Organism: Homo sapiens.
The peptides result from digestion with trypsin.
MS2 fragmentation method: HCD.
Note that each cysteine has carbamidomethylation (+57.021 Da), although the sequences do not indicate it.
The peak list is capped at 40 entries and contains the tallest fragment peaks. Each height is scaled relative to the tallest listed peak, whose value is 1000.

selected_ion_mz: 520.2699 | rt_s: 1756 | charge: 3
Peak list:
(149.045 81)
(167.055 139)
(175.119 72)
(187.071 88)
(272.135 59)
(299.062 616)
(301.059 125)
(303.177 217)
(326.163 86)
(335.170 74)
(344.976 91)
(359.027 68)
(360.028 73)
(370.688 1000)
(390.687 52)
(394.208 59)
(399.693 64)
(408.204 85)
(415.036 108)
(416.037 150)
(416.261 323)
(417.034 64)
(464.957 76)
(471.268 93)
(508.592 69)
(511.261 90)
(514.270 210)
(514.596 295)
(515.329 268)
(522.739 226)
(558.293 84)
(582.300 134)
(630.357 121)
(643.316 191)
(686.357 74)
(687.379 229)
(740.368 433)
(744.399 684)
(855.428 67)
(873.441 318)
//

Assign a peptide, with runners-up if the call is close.
RDKASQEGGDVLGAR (0.99)

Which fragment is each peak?
175.119: y1, 187.071: int(EG), 272.135: b2, 303.177: y3, 335.170: b6-NH3++, 399.693: b7-NH3++, 408.204: b7++, 416.261: y4, 471.268: b4, 514.270: precursor-H2O+++, 514.596: precursor-NH3+++, 515.329: y5, 522.739: b10++, 630.357: y6, 686.357: b6, 687.379: y7, 744.399: y8, 855.428: y9-H2O, 873.441: y9

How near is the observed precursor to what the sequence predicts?
The expected m/z is 520.2693, making the error +1.2 ppm.

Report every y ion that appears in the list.
y1, y3, y4, y5, y6, y7, y8 and y9.